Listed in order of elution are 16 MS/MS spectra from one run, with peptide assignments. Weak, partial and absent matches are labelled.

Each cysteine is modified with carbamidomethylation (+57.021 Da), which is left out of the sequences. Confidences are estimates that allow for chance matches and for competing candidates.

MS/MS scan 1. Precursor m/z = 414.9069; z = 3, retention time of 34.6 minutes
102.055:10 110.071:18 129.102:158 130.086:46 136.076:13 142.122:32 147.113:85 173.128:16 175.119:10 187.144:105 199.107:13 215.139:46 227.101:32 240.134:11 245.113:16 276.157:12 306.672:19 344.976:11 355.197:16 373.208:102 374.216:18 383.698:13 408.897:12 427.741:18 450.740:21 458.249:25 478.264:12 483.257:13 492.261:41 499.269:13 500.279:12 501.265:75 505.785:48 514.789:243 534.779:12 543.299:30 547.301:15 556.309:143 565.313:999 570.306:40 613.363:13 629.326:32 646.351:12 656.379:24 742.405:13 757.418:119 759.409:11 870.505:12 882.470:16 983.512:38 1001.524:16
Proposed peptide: ITIREEKPEK
Match confidence: 0.99
Lower-ranked matches: nothing close
Peak assignments:
102.055: immonium E
129.102: y1-18
130.086: y1-17
147.113: y1
187.144: a2
199.107: internal-PE-28
215.139: b2
227.101: internal-PE
276.157: y2
306.672: y5-18^2+
355.197: y3-18
373.208: y3
458.249: y7^2+
500.279: internal-TIRE
505.785: y8-18^2+
514.789: y8^2+
556.309: y9-18^2+
565.313: y9^2+
613.363: b5
742.405: b6
870.505: b7

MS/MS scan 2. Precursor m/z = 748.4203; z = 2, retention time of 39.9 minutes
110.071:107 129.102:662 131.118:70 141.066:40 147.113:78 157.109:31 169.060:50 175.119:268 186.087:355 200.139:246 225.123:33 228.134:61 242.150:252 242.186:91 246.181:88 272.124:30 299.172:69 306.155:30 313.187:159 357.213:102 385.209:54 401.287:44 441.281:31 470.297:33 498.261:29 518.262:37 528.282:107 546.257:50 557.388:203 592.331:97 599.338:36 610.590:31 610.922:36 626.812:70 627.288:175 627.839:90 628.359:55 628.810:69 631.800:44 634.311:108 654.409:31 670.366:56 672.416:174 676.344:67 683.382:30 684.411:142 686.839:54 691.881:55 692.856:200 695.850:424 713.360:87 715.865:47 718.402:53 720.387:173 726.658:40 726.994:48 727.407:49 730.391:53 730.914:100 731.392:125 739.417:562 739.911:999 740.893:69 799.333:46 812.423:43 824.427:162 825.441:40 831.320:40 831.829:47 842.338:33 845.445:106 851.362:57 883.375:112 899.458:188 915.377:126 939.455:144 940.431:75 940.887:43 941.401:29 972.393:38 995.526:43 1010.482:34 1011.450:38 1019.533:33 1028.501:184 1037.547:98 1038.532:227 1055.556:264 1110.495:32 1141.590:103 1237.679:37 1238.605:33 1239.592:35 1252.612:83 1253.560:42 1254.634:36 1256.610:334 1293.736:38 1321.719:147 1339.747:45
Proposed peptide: LQAKPNGDDRLLR
Match confidence: 0.99
Lower-ranked matches: nothing close
Peak assignments:
157.109: y1-18
175.119: y1
225.123: b2-17
242.150: b2
313.187: b3
401.287: y3
441.281: b4
528.282: y9^2+
557.388: y4
592.331: y10^2+
654.409: y5-18
672.416: y5
691.881: y12^2+
739.417: prec-18^2+
739.911: prec-17^2+
824.427: b8
939.455: b9
1037.547: y9-18
1038.532: y9-17
1055.556: y9
1321.719: b12
Further peaks fit a co-eluting peptide: IKDIESVTNHDVK/2 at m/z 749.40, with y1 147.113, b2 242.186, y2 246.181, b3 357.213, b4 470.297, b5 599.338, y6 713.360, y7 812.423, y8 899.458, y9 1028.501, y10 1141.590, b11 1252.612, y11 1256.610

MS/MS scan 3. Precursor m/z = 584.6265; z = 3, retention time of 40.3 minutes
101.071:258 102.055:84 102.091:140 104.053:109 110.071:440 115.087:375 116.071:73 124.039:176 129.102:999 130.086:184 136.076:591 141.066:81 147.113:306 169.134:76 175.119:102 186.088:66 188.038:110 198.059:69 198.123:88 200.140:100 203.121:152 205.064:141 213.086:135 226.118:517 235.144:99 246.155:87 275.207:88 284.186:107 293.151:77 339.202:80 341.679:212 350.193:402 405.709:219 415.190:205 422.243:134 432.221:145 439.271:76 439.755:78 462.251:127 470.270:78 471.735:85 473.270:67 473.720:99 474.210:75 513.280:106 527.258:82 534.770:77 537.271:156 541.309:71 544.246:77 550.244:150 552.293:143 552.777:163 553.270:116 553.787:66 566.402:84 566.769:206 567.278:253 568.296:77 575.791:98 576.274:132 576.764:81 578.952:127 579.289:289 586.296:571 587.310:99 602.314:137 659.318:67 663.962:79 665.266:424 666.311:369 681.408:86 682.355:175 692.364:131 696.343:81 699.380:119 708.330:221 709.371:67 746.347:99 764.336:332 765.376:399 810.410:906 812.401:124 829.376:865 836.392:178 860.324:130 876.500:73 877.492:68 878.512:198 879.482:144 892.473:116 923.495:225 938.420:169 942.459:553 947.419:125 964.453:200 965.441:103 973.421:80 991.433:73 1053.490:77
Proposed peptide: LREADPQLYEDM[+15.9949]KK
Match confidence: 0.99
Lower-ranked matches: nothing close
Peak assignments:
101.071: immonium Q
102.055: immonium E
104.053: immonium M
129.102: y1-18
130.086: y1-17
136.076: immonium Y
147.113: y1
275.207: y2
293.151: b5^2+
339.202: internal-PQL
341.679: b6^2+
405.709: b7^2+
415.190: y6^2+
422.243: y3
462.251: b8^2+
470.270: b4
471.735: y7^2+
473.270: y4-64
537.271: y4
578.952: prec-17^3+
602.314: y5-64
666.311: y5
682.355: b6
765.376: y6-64
810.410: b7
829.376: y6
923.495: b8
942.459: y7
1053.490: y8-17
Further peaks fit a co-eluting peptide: SGAYHCTTIVDCNTR/3 at m/z 585.59, with y1 175.119, y4 550.244, y5 665.266, y6 764.336, b9 991.433

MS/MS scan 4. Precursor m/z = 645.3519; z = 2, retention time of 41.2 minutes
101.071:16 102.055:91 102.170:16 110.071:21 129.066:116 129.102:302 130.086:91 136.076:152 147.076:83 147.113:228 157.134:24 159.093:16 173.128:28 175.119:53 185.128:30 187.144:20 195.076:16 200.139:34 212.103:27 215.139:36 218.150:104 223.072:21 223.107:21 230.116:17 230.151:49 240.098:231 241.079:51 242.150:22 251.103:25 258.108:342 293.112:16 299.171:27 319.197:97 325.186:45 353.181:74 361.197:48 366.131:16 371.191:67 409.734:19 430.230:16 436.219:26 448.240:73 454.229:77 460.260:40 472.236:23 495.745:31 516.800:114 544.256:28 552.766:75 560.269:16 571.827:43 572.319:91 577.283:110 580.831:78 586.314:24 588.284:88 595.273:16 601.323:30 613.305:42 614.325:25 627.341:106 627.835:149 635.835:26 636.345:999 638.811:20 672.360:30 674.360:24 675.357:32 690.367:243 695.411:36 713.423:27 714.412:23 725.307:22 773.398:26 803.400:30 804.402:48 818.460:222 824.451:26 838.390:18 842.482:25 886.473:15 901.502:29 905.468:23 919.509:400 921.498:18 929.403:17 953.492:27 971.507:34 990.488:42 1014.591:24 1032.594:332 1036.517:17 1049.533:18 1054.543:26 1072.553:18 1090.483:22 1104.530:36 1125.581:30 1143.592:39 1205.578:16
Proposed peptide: EQLTKLEETAK
Match confidence: 0.99
Lower-ranked matches: nothing close
Peak assignments:
101.071: immonium Q
102.055: a1
129.102: y1-18
130.086: y1-17
147.113: y1
187.144: internal-LT-28
200.139: y2-18
215.139: internal-LT
218.150: y2
230.116: a2
230.151: internal-TK
240.098: b2-18
241.079: b2-17
242.150: internal-QL
258.108: b2
319.197: y3
353.181: b3-18
371.191: b3
409.734: y7^2+
430.230: y4-18
448.240: y4
454.229: b4-18
460.260: y8^2+
472.236: b4
516.800: y9^2+
571.827: y10-18^2+
572.319: y10-17^2+
577.283: y5
580.831: y10^2+
636.345: prec-18^2+
672.360: y6-18
690.367: y6
695.411: b6-18
713.423: b6
818.460: y7
824.451: b7-18
901.502: y8-18
919.509: y8
953.492: b8-18
971.507: b8
1014.591: y9-18
1032.594: y9
1054.543: b9-18
1072.553: b9
1125.581: b10-18
1143.592: b10

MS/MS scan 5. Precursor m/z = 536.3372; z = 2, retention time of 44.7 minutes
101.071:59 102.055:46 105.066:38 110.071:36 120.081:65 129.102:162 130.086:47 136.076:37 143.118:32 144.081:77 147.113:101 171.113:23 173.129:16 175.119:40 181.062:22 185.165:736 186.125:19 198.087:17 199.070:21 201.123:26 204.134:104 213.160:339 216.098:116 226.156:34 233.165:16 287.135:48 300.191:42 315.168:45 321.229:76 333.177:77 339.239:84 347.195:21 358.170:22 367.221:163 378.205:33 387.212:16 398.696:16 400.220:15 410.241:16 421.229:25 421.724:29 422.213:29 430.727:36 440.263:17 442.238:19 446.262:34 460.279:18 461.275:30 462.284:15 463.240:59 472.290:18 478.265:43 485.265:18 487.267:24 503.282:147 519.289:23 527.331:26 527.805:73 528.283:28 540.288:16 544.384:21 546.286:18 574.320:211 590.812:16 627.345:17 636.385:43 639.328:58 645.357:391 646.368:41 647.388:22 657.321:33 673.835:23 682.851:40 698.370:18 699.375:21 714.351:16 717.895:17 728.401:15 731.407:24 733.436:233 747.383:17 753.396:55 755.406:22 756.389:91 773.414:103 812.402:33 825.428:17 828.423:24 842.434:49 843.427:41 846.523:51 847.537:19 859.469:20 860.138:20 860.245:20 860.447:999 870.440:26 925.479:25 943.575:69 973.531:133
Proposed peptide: KPLPPVPAPR
Match confidence: 0.90
Lower-ranked matches: nothing close
Peak assignments:
175.119: y1
226.156: b2
321.229: b3-18
339.239: b3
367.221: y7^2+
440.263: y4
472.290: y9^2+
527.331: prec-18^2+
636.385: y6
733.436: y7
846.523: y8
943.575: y9

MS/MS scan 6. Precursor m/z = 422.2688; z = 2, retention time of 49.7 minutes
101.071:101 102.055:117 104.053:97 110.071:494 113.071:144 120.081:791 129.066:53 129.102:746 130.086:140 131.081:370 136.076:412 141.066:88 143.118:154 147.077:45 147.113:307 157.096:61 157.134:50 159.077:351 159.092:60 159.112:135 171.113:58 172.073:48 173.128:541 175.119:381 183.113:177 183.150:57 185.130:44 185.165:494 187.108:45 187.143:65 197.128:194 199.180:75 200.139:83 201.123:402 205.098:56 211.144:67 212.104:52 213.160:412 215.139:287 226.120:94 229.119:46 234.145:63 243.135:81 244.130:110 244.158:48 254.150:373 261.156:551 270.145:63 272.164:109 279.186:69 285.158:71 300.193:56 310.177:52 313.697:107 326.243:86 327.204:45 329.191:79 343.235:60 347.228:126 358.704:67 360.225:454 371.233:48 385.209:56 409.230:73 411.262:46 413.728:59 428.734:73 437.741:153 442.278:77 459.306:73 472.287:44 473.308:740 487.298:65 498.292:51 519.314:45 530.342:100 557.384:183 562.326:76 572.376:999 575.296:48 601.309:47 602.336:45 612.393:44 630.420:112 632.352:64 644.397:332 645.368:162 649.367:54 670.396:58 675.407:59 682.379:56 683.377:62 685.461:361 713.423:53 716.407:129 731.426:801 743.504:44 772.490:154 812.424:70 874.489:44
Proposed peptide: ASIVLVNK
Match confidence: 0.99
Lower-ranked matches: nothing close
Peak assignments:
129.102: y1-18
130.086: y1-17
131.081: a2
141.066: b2-18
147.113: y1
159.077: b2
244.130: y2-17
254.150: b3-18
261.156: y2
272.164: b3
300.193: internal-SIV
326.243: internal-IVL
327.204: internal-LVN
343.235: y6^2+
360.225: y3
371.233: b4
473.308: y4
572.376: y5
685.461: y6
772.490: y7

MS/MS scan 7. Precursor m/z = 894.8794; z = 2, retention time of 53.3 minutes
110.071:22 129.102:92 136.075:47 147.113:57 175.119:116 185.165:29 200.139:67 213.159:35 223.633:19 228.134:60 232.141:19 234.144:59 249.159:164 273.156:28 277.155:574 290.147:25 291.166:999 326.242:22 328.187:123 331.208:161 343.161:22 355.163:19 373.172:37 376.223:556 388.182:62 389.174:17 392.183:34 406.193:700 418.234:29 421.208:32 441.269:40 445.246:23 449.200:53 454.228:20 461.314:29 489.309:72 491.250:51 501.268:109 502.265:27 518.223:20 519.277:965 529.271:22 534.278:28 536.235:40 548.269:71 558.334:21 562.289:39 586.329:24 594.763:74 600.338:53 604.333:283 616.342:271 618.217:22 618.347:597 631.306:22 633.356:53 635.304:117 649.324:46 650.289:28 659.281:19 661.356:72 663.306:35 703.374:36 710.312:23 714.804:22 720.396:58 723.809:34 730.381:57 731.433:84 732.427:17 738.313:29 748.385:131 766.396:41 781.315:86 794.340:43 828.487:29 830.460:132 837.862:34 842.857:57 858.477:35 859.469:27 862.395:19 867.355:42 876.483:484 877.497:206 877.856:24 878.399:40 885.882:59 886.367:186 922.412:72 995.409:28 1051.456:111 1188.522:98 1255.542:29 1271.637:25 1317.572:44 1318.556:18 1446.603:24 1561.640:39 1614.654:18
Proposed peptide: NLDEEHEQMEMIDR
Match confidence: 0.90
Lower-ranked matches: nothing close
Peak assignments:
110.071: immonium H
175.119: y1
200.139: a2
228.134: b2
290.147: y2
343.161: b3
534.278: y4
594.763: y9^2+
650.289: y10-18^2+
659.281: y10^2+
663.306: y5
710.312: a6
714.804: y11-18^2+
723.809: y11^2+
738.313: b6
781.315: y12^2+
794.340: y6
837.862: y13^2+
867.355: b7
885.882: prec-18^2+
886.367: prec-17^2+
922.412: y7
995.409: b8
1051.456: y8
1188.522: y9
1317.572: y10
1446.603: y11
1561.640: y12
1614.654: b13

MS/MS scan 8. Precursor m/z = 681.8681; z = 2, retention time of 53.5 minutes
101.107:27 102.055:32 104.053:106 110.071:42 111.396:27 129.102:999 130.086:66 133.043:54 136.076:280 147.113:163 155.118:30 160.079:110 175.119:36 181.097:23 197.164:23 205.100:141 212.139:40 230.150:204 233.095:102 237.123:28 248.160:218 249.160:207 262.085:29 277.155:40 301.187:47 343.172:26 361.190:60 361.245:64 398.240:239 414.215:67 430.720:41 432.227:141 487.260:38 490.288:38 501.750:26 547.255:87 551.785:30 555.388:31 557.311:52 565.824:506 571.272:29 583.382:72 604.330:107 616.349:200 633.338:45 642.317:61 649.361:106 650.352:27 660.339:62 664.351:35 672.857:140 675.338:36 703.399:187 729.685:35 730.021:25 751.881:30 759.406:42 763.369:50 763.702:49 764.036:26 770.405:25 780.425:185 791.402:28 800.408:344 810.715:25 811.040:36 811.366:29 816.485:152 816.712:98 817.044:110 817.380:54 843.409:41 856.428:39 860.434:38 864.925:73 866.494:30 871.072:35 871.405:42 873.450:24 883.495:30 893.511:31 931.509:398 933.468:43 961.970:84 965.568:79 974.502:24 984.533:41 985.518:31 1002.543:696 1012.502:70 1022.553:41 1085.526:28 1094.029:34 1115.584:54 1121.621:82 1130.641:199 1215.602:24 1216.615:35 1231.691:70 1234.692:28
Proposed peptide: MTKADIVNEITK
Match confidence: 0.99
Lower-ranked matches: nothing close
Peak assignments:
101.107: immonium K
102.055: immonium E
104.053: immonium M
129.102: y1-18
130.086: y1-17
147.113: y1
205.100: a2
230.150: y2-18
233.095: b2
248.160: y2
301.187: internal-TKA
361.190: b3
361.245: y3
414.215: b4-18
432.227: b4
490.288: y4
501.750: b9^2+
547.255: b5
557.311: y10-17^2+
565.824: y10^2+
604.330: y5
616.349: y11^2+
660.339: b6
672.857: prec-18^2+
703.399: y6
759.406: b7
816.485: y7
856.428: b8-17
873.450: b8
931.509: y8
984.533: y9-18
985.518: y9-17
1002.543: y9
1115.584: b10
1130.641: y10
1216.615: b11
1231.691: y11

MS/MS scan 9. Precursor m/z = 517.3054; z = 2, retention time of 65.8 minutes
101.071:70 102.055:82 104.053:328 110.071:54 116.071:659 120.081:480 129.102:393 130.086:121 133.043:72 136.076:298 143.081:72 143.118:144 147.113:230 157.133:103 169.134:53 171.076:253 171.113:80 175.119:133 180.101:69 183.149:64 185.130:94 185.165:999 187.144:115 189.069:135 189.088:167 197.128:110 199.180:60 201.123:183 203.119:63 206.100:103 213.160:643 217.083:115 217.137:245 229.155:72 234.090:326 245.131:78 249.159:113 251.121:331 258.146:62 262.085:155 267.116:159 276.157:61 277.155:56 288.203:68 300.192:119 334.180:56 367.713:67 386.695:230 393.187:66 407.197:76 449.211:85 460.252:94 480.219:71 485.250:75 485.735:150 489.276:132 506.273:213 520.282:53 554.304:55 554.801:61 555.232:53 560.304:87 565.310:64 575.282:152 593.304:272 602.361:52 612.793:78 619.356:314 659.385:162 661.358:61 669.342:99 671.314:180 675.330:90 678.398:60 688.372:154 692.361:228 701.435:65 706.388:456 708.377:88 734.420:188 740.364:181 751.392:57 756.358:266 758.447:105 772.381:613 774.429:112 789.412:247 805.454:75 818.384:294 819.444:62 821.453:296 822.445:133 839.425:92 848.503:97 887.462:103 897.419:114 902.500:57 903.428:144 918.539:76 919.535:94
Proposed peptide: VLSPGTHILP
Match confidence: 0.98
Lower-ranked matches: nothing close
Peak assignments:
110.071: immonium H
116.071: y1
185.165: a2
213.160: b2
229.155: y2
300.192: b3
367.713: y7^2+
393.187: internal-PGTH
506.273: internal-PGTHI
619.356: y6-18
734.420: y7
805.454: b8
821.453: y8
918.539: b9

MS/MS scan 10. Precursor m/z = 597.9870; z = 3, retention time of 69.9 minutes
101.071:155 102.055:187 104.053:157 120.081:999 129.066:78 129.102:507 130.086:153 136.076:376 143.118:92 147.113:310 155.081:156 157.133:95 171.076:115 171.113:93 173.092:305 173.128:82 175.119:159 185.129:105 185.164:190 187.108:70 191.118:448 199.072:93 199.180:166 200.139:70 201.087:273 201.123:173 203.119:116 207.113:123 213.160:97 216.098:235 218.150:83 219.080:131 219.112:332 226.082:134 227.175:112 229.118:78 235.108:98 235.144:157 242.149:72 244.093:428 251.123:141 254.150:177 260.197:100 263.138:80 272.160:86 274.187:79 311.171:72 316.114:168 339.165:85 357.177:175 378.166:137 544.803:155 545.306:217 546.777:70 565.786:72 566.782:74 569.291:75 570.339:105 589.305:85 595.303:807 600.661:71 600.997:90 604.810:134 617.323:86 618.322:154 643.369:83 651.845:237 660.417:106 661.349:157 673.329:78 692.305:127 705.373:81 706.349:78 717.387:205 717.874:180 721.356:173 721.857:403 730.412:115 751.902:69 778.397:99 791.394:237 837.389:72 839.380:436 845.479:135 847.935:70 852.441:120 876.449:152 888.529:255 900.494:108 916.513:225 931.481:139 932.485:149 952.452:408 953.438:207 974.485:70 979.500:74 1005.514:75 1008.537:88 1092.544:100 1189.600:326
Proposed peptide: AFASLLPSCSNLKEVR
Match confidence: 0.99
Lower-ranked matches: nothing close
Peak assignments:
102.055: immonium E
120.081: immonium F
175.119: y1
191.118: a2
219.112: b2
254.150: internal-ASL-18
272.160: internal-ASL
274.187: y2
546.777: y9^2+
595.303: y10^2+
651.845: y11^2+
751.902: y13^2+
845.479: y7
852.441: y15-17^2+
1005.514: y8
1092.544: y9
1189.600: y10

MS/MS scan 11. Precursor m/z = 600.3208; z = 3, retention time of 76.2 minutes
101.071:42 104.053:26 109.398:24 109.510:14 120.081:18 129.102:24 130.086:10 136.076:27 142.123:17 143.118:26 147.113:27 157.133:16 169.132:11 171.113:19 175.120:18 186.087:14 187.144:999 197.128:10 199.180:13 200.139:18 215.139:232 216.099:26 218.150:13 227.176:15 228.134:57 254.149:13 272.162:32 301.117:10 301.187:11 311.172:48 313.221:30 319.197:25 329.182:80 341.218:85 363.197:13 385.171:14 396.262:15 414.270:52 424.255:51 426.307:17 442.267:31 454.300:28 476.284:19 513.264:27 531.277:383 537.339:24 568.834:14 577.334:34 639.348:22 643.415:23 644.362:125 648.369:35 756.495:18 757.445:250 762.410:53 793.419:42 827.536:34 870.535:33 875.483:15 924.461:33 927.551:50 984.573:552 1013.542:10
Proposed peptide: LPAATNAPGMLNATLTSR
Match confidence: 0.90
Lower-ranked matches: nothing close
Peak assignments:
104.053: immonium M
175.120: y1
363.197: y3
476.284: y4
577.334: y5
639.348: b7
648.369: y6
762.410: y7
793.419: b9
875.483: y8
924.461: b10
Further peaks fit a co-eluting peptide: TIGGIIIPDTAK/2 at m/z 599.86, with y1 147.113, b2 215.139, y2 218.150, b3 272.162, y3 319.197, b4 329.182, b5 442.267, y5 531.277, y6 644.362, y7 757.445, y8 870.535, y9 927.551, y10 984.573

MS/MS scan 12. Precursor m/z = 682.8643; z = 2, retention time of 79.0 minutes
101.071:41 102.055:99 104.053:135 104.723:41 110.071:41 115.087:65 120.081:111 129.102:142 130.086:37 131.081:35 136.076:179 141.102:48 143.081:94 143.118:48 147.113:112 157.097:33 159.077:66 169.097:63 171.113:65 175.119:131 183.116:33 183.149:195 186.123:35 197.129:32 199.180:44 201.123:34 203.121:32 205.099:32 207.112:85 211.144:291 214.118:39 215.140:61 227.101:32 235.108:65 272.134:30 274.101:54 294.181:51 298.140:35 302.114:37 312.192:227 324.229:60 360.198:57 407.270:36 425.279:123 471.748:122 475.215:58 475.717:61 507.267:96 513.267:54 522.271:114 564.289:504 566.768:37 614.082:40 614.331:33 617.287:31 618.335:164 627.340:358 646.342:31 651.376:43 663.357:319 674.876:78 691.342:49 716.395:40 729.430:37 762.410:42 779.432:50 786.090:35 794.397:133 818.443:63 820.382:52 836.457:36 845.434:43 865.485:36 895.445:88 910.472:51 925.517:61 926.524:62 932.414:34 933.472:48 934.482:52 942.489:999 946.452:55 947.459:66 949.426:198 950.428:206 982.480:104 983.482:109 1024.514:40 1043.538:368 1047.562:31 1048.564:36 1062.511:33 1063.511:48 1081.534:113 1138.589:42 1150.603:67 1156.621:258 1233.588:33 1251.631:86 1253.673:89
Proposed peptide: IGLGNMQYELVK
Match confidence: 0.90
Lower-ranked matches: nothing close
Peak assignments:
101.071: immonium Q
102.055: immonium E
104.053: immonium M
129.102: y1-18
130.086: y1-17
136.076: immonium Y
143.118: a2
147.113: y1
171.113: b2
651.376: y5
762.410: y6-17
779.432: y6
910.472: y7
1024.514: y8
1081.534: y9
1251.631: y11
Further peaks fit a co-eluting peptide: YADKNVEEISTMVGFANR/3 at m/z 682.00, with y1 175.119, b2 235.108, y3 360.198, y4 507.267, y5 564.289, y6 663.357, b6 691.342, y7 794.397, b7 820.382, y8 895.445, b8 949.426, y9 982.480, b9 1062.511

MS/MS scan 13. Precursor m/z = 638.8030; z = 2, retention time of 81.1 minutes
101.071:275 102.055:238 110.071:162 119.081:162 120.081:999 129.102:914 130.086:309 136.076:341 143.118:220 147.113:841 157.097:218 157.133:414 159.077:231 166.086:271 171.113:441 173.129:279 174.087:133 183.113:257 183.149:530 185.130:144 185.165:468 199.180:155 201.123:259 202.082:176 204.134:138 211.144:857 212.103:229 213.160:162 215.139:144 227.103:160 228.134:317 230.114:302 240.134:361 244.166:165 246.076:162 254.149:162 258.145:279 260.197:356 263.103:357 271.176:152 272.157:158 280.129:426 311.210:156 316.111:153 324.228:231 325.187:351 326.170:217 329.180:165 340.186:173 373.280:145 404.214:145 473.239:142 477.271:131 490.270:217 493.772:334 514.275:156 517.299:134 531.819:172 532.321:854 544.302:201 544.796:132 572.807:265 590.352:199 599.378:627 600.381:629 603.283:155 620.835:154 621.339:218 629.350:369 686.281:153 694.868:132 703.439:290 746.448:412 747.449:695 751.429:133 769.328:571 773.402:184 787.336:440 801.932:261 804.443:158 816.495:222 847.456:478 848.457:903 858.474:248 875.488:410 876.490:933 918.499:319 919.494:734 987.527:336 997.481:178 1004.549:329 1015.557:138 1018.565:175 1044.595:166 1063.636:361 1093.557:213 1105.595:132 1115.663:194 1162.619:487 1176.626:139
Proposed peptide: APNACTATPLNF
Match confidence: 0.90
Lower-ranked matches: nothing close
Peak assignments:
120.081: immonium F
166.086: y1
263.103: y2-17
280.129: y2
473.239: y4-17
490.270: y4
686.281: b7
769.328: b8-18
787.336: b8
997.481: b10
Further peaks fit a co-eluting peptide: LGTQEFPEILK/2 at m/z 637.85, with y1 147.113, b2 171.113, y2 260.197, y3 373.280, y5 599.378, y6 746.448, y7 875.488

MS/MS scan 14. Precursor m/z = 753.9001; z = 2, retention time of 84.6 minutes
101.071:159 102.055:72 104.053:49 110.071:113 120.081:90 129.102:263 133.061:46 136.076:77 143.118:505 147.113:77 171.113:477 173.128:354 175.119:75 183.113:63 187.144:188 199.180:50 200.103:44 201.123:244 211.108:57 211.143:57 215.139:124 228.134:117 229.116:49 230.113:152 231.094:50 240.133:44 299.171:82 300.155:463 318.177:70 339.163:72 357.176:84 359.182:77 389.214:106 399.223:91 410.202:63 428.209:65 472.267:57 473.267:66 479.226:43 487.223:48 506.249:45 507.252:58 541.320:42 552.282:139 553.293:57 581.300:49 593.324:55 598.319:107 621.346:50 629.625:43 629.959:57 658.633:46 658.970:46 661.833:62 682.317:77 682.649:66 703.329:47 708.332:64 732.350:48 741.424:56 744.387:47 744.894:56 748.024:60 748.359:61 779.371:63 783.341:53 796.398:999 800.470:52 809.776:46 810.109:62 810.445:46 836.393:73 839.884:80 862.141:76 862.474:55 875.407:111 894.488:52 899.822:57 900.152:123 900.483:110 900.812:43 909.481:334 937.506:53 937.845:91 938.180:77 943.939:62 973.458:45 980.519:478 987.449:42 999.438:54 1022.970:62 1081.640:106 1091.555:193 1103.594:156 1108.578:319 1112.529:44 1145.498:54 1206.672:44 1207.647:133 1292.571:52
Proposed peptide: GIEVQALPFYAGNK
Match confidence: 0.99
Lower-ranked matches: nothing close
Peak assignments:
101.071: immonium Q
102.055: immonium E
120.081: immonium F
129.102: y1-18
136.076: immonium Y
143.118: a2
147.113: y1
171.113: b2
200.103: internal-QA
201.123: internal-EV-28
211.108: internal-EV-18
211.143: internal-LP
228.134: internal-VQ
229.116: internal-EV
299.171: internal-VQA
300.155: b3
318.177: y3
339.163: internal-EVQ-18
357.176: internal-EVQ
389.214: y4
399.223: b4
479.226: internal-PFYA
552.282: y5
598.319: b6
682.317: y6-17
744.894: prec-18^2+
779.371: y7-17
796.398: y7
909.481: y8
937.506: b9-18
980.519: y9
1091.555: y10-17
1108.578: y10
1207.647: y11
Further peaks fit a co-eluting peptide: TLASHALCIFGDHQDVMSTR/3 at m/z 753.69, with y1 175.119, b2 215.139, b6 581.300, y6 708.332, y7 836.393, y10 1145.498, y11 1292.571

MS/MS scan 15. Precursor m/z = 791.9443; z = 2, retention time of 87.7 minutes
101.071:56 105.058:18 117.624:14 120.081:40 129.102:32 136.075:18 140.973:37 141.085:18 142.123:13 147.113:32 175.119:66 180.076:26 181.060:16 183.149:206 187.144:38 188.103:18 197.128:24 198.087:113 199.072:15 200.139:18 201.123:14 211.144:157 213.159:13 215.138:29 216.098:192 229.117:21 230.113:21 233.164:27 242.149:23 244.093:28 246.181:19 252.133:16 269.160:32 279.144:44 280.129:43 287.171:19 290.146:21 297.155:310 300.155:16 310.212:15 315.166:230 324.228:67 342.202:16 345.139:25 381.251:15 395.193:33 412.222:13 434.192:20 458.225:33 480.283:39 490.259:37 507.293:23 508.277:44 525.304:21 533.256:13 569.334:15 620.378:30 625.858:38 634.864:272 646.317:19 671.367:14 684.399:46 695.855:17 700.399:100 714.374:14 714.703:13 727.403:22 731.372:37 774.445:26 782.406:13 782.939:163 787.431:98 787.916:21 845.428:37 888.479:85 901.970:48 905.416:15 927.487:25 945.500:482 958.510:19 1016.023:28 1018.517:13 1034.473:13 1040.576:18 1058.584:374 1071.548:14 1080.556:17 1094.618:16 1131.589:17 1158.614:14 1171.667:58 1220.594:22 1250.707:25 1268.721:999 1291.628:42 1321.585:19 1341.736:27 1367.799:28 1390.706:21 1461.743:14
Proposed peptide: QSVPILGTSPISIDR
Match confidence: 0.50
Lower-ranked matches: QSVPILGTSPLSIDR (0.50)
The sequence fits with Ile and with Leu.
Peak assignments for the leading candidate:
101.071: a1
175.119: y1
183.149: internal-PI-28
188.103: a2
197.128: internal-VP
198.087: b2-18
199.072: b2-17
201.123: internal-IS
211.144: internal-PI
216.098: b2
229.117: internal-ID
287.171: a3
290.146: y2
297.155: b3-18
310.212: internal-VPI
315.166: b3
324.228: internal-PIL
381.251: internal-PILG
395.193: b4-17
412.222: b4
490.259: y4
507.293: b5-18
508.277: b5-17
525.304: b5
620.378: b6-18
625.858: y12-18^2+
634.864: y12^2+
684.399: y13^2+
700.399: y6
782.939: prec-18^2+
787.431: y7
888.479: y8
927.487: y9-18
945.500: y9
1040.576: y10-18
1058.584: y10
1171.667: y11
1250.707: y12-18
1268.721: y12
1367.799: y13

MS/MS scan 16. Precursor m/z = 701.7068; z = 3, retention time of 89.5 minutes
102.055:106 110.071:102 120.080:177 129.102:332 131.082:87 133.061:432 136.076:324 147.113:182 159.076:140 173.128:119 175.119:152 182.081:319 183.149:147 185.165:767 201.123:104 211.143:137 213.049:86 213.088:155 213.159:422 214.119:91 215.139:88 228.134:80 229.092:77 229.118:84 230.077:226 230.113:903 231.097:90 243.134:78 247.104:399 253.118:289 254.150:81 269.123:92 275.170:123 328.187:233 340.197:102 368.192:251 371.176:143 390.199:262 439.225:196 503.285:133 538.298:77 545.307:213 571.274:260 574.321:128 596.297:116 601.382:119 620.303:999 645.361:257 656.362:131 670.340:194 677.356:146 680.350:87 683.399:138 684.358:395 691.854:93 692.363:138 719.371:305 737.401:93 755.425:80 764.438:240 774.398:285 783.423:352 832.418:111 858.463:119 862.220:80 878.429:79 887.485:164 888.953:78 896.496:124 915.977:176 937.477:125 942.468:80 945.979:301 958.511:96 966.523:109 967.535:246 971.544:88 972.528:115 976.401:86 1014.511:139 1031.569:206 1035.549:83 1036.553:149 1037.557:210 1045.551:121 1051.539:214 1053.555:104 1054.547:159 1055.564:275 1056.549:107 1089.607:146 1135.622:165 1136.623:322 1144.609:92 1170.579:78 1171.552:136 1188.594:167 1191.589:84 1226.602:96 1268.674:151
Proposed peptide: VINLDKDSEPDIYNAIKR
Match confidence: 0.99
Lower-ranked matches: nothing close
Peak assignments:
102.055: immonium E
136.076: immonium Y
175.119: y1
185.165: a2
213.159: b2
545.307: y9^2+
601.382: y5
670.340: b12^2+
683.399: b6
764.438: y6
832.418: y14^2+
888.953: y15^2+
937.477: y16-17^2+
945.979: y16^2+
1014.511: b9
1089.607: y9
1226.602: b11

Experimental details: Protease used: trypsin. Mass spectrometer: Orbitrap Exploris 480. Fragmentation method: HCD.